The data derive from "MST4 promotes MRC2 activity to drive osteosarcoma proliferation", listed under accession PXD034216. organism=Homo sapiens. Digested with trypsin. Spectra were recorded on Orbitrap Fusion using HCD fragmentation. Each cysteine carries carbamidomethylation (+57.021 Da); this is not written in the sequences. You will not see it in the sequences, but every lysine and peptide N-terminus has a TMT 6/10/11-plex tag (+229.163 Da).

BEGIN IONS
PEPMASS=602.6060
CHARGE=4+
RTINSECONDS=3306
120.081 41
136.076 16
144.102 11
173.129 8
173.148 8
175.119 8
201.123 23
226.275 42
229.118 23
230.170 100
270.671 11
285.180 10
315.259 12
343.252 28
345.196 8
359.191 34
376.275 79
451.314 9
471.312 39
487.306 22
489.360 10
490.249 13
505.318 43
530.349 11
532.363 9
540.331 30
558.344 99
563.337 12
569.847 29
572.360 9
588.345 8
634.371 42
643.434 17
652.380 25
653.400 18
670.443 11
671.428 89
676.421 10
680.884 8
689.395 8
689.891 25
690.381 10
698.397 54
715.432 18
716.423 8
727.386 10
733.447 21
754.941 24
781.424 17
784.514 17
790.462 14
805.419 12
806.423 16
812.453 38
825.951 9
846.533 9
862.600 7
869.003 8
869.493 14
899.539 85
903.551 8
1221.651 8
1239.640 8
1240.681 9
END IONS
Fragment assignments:
  230.170 whole tag
  558.344 b(3)
  671.428 b(4)
  899.539 b(6)
  376.275 y(1)
  698.397 y(7)++
  505.318 y(2)
  634.371 y(6)++
  120.081 Imm-F
  471.312 b(2)
  812.453 y(9)++
  540.331 b(3)-H2O
  569.847 y(5)++
  343.252 b(1)
  652.380 y(3)
  689.891 y(7)-NH3++
  754.941 y(8)++
  201.123 int(SL)
  229.118 int(LD)
  487.306 y(2)-H2O
  784.514 b(5)
  643.434 a(4)
  781.424 y(4)
  315.259 a(1)
  530.349 a(3)
  869.003 y(10)++
  173.129 int(SL-CO)
  689.395 y(7)-H2O++
Matches:
  IQSLLDIQEKEFEK - 0.99
Elemental formula: C101[13C]12H186N21[15N]3O32 | Calculated monoisotopic mass: 2406.3979 Da | Mass error: -1.2 ppm | Intensity explained: 70% | Cleavages seen: 13 of 13 | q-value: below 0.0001 | From protein: Ubiquitin carboxyl-terminal hydrolase 7 (USP7, Q93009) | Protein positions: 1024-1037 | Protein's organism: Homo sapiens | Precursor neutral mass: 2406.395 Da | Residues the ladder does not order: none